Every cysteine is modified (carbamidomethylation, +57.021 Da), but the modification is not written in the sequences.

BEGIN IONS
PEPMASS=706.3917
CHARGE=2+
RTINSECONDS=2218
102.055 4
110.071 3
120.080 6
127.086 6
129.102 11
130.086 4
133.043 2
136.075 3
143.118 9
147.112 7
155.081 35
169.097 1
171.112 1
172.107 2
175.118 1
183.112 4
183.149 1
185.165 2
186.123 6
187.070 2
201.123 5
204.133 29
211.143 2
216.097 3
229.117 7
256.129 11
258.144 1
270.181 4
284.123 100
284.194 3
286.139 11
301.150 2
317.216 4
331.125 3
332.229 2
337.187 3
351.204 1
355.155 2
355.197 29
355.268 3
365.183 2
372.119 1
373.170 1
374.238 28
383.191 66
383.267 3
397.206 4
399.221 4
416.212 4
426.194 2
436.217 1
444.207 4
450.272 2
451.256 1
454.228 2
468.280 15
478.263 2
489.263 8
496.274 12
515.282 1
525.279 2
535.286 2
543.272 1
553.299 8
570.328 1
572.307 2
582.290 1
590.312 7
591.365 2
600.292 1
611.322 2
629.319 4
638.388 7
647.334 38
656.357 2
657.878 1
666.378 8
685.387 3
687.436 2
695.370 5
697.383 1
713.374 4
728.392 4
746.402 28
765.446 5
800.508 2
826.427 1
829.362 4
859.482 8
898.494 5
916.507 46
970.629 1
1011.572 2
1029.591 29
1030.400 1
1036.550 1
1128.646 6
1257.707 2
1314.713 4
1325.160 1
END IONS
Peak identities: 147.112 y1 +K, 204.133 y2 +G, 317.216 y3 +I, 374.238 y4 +G, 489.263 y5 +N(+0.98), 590.312 y6 +T, 647.334 y7 +G, 746.402 y8 +V, 859.482 y9 +L, 916.507 y10 +G, 1029.591 y11 +L, 1257.707 y13 +EV, 1314.713 y14 +G, 155.081 b2 +PG, 284.123 b3 +E, 383.191 b4 +V, 496.274 b5 +L, 553.299 b6 +G, 666.378 b7 +L, 765.446 b8 +V, 129.102 y1-H2O, 130.086 y1-NH3, 186.123 y2-H2O, 572.307 y6-H2O, 629.319 y7-H2O, 728.392 y8-H2O, 898.494 y10-H2O, 1011.572 y11-H2O, 365.183 b4-H2O, 478.263 b5-H2O, 535.286 b6-H2O, 127.086 a2, 256.129 a3, 355.197 a4, 468.280 a5, 638.388 a7, 697.383 prec-H2O^2+, 143.118 internal LG-CO, 171.112 internal LG, 187.070 internal GE, 201.123 internal EV-CO, 229.117 internal EV, 258.144 internal VGT, 270.181 internal VLG, 284.194 internal LGL, 286.139 internal GEV, 331.125 internal GTN(+0.98)G, 373.170 internal VGTN(+0.98), 399.221 internal GEVL, 102.055 imm. E
Hits:
* PGEVLGLVGTN(+0.98)GIGK | near certain
Calculated mass: 1410.7718 Da
Precursor mass error: -2.1 ppm
Share of listed intensity explained: 85%
Bonds covered: 14 of 14
Species: Homo sapiens
Observed mass: 1410.769 Da

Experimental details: The sample material stems from Homo sapiens. Sample details: run type: fraction series; strain: HCCLM3; material: cells; health: hepatocellular carcinoma; method: Q Exactive, data-dependent LC-MS/MS. Fragmentation = HCD.